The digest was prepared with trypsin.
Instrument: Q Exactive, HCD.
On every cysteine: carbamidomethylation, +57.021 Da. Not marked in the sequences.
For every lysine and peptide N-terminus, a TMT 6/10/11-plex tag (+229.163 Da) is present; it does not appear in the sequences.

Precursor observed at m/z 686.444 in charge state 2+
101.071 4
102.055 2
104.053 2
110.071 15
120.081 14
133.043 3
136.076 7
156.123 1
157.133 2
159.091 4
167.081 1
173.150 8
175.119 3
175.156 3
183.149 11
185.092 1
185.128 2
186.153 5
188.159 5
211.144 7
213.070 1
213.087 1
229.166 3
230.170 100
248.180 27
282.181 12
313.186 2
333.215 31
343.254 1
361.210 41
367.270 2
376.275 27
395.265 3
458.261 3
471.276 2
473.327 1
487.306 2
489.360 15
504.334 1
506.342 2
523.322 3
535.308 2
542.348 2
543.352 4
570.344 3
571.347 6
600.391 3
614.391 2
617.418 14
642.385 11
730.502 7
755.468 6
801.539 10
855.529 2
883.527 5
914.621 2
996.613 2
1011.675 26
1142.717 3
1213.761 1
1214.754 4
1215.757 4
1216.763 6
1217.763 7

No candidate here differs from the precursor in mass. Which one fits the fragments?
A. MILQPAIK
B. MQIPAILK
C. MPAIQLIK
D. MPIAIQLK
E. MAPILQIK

Candidate D. Matches (b and y ions) = 7 for A, 7 for B, 11 for C, 15 for D and 11 for E.

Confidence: 99%
Fragment assignments: immonium Q 101.071, immonium M 104.053, int. IA-CO 157.133, int. PI-CO 183.149, int. IA 185.128, int. PI 211.144, whole tag 230.170, int. PIA 282.181, int. AIQ 313.186, a1 333.215, b1 361.210, y1 376.275, int. PIAI 395.265, b2 458.261, y2 489.360, y7++ 506.342, int. PIAIQ 523.322, a3 543.352, b3 571.347, y3-NH3 600.391, a4 614.391, y3 617.418, b4 642.385, y4 730.502, b5 755.468, y5 801.539, a6 855.529, b6 883.527, y6 914.621, b7 996.613, y7 1011.675